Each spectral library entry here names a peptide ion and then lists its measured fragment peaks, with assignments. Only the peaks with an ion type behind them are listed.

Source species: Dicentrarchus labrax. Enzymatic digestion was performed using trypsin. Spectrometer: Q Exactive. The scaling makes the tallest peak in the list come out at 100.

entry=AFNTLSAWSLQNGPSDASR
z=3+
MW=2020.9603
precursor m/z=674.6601
MZ | INTENSITY % | Annotation
:-: | :-: | :-:
159.0916 | 40 | imm W
175.1189 | 19 | y1
191.1178 | 36 | a2
216.0972 | 12 | y4-NH3 2+
219.1125 | 15 | b2
262.1505 | 11 | y2
316.6535 | 11 | y6 2+
329.1812 | 11 | internal NTL
333.1566 | 9 | b3
333.1877 | 43 | y3
345.1553 | 18 | internal SAW
416.1926 | 13 | b4-H2O
434.2039 | 10 | b4
448.2146 | 15 | y4
535.2474 | 19 | y5
632.2996 | 41 | y6
689.3209 | 66 | y7
786.3360 | 27 | y8-NH3
803.3634 | 100 | y8
914.3962 | 33 | y9-NH3
931.4211 | 37 | y9
1044.5072 | 11 | y10
1114.5156 | 11 | y11-NH3
1131.5293 | 19 | y11
//
Reliability: 0.99